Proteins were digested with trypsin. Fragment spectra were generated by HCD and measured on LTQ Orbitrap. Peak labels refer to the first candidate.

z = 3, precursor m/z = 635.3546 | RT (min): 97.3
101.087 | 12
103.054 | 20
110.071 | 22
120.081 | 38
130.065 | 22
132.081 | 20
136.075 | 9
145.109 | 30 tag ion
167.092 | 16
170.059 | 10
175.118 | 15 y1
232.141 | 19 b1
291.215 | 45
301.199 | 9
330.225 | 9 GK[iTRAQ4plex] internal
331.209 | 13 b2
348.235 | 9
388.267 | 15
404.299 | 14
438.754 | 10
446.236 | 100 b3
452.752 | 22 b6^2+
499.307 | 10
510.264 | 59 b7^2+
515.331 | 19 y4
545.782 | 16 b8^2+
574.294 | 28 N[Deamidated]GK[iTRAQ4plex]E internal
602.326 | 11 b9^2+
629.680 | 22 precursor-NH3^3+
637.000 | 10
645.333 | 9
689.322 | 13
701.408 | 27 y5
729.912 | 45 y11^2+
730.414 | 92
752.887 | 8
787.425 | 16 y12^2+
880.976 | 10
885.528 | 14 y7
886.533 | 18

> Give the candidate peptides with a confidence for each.
[iTRAQ4plex]-SVN[Deamidated]GK[iTRAQ4plex]EDAIWNLLR
How sure: 99%

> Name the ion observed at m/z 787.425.
m/z 787.425 is identified as y12^2+, representing the last 12 residues (NGKEDAIWNLLR), charge 2+.

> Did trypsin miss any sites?
Yes, 1: after K5.